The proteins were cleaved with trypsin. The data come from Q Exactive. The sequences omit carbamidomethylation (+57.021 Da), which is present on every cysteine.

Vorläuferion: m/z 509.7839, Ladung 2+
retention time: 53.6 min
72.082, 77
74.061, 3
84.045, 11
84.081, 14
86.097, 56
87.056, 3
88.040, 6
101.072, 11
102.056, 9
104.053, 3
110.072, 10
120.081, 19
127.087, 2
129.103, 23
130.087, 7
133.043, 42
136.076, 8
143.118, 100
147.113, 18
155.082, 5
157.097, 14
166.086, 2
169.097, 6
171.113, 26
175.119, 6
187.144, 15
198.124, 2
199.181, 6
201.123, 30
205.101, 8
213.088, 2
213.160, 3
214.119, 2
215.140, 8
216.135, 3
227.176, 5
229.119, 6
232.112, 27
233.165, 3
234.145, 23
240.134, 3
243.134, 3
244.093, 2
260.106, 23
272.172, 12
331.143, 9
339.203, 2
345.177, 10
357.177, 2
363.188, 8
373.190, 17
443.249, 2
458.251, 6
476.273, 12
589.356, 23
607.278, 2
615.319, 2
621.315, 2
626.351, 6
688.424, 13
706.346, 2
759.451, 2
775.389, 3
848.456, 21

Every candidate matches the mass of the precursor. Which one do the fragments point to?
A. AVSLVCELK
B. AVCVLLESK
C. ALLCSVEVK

B
The counts of b and y ions that match are 3 for A, 9 for B and 2 for C.

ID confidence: firm, 99%
Annotated peaks:
72.082: imm(V)
84.045: imm(E-H2O)
84.081: imm(K-NH3)
86.097: imm(L/I)
102.056: imm(E)
129.103: y1-H2O
130.087: y1-NH3
133.043: imm(C(cam))
143.118: a2
147.113: y1
171.113: b2
199.181: int LL-CO
213.160: int VL
215.140: int LE-CO
216.135: y2-H2O
227.176: int LL
232.112: int VC-CO
234.145: y2
243.134: int LE
260.106: int VC
331.143: b3
345.177: y3-H2O
363.188: y3
373.190: int CVL
443.249: int LLES
476.273: y4
589.356: y5
688.424: y6
848.456: y7